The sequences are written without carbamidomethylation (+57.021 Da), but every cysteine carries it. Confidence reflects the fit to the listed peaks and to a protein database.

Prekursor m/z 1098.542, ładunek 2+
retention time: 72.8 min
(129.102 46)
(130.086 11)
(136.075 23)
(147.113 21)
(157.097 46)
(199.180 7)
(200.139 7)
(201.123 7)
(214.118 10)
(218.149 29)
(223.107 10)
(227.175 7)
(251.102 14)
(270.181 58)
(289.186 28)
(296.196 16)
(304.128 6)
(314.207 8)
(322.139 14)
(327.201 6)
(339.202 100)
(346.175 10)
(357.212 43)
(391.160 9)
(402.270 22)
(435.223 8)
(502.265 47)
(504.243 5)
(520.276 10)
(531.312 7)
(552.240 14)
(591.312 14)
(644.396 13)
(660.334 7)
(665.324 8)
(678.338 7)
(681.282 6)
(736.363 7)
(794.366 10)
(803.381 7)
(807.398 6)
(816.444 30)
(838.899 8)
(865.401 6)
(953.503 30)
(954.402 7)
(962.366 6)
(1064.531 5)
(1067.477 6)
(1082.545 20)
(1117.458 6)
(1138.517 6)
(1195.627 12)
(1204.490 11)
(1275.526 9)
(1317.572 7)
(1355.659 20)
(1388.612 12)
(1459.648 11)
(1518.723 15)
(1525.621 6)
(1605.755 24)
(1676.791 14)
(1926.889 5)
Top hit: [+43.0058]-LLSYASYCIEHGDLELAAK
Confidence: almost certain
Modified residues: carbamylation on the N-terminus
Matched intensity: 78%
Bonds covered: 17 of 18
From protein: MICOS complex subunit MIC60 (IMMT, Q16891)
Protein positions: 690-708
Taxon: Homo sapiens
Stretches of unproven order: G12-D13
Peak assignments: 339.202 -> b3-H2O; 270.181 -> b2; 502.265 -> b4-H2O; 157.097 -> b1; 129.102 -> a1; 357.212 -> b3; 816.444 -> y8; 953.503 -> y9; 218.149 -> y2; 289.186 -> y3; 1605.755 -> y14; 136.075 -> Y immonium; 402.270 -> y4; 147.113 -> y1; 1082.545 -> y10; 1355.659 -> y12; 1518.723 -> y13; 1676.791 -> y15; 591.312 -> b5; 251.102 -> internal-SY; 322.139 -> internal-SYA; 644.396 -> y6; 1195.627 -> y11; 130.086 -> y1-NH3; 520.276 -> b4; 223.107 -> internal-SY-CO; 435.223 -> internal-LSYA; 838.899 -> y15++; 803.381 -> y14++; 531.312 -> y5; 201.123 -> y2-NH3; 660.334 -> b6-H2O; 200.139 -> y2-H2O; 678.338 -> b6; 304.128 -> internal-SYA-H2O; 1926.889 -> y17; 1064.531 -> y10-H2O

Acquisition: Source organism: Homo sapiens. Sample details: clinical group: histologically normal; time: fetal; material: testis; extract: basic reversed-phase peptide fractionation; method: basic reversed-phase fractionation, LTQ Orbitrap Elite; fraction: 27. Digestion protease: trypsin. Fragmentation used: HCD.